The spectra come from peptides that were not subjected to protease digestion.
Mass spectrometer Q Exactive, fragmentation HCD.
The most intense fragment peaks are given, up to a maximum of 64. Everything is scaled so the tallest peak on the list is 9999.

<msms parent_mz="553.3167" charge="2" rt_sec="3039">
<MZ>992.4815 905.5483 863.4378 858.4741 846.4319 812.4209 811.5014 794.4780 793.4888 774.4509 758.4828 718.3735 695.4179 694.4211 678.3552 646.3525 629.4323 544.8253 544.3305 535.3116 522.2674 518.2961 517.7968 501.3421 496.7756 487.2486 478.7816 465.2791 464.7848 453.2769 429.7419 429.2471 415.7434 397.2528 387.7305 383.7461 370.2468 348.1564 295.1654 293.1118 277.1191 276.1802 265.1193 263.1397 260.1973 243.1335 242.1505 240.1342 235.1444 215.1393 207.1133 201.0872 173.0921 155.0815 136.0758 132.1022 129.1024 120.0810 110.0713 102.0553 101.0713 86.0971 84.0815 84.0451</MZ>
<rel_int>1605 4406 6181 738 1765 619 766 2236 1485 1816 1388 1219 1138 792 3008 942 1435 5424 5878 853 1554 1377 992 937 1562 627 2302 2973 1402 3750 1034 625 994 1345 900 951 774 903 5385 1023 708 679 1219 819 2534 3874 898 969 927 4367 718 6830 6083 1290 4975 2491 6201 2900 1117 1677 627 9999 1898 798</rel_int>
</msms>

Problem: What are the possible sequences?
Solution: AEFEKIQKL 99%

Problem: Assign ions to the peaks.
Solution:
y1 +L: 132.1022
y2 +K: 260.1973
y4 +IQ: 501.3421
y5 +K: 629.4323
y6 +E: 758.4828
y7 +F: 905.5483
y7++: 453.2769
y8++ +E: 517.7968
b2 +AE: 201.0872
b3 +F: 348.1564
b6 +EKI: 718.3735
b7 +Q: 846.4319
y3-H2O: 370.2468
a2: 173.0921
int FEKI: 518.2961
immonium E-H2O: 84.0451
immonium K-NH3: 84.0815
immonium L/I: 86.0971
immonium Q: 101.0713
immonium E: 102.0553
immonium F: 120.0810

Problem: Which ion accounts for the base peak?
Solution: Identity of m/z 86.0971: immonium L/I - the immonium ion of leucine or isoleucine.

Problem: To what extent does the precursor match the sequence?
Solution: The error is +0.8 ppm, given a calculated m/z of 553.3162.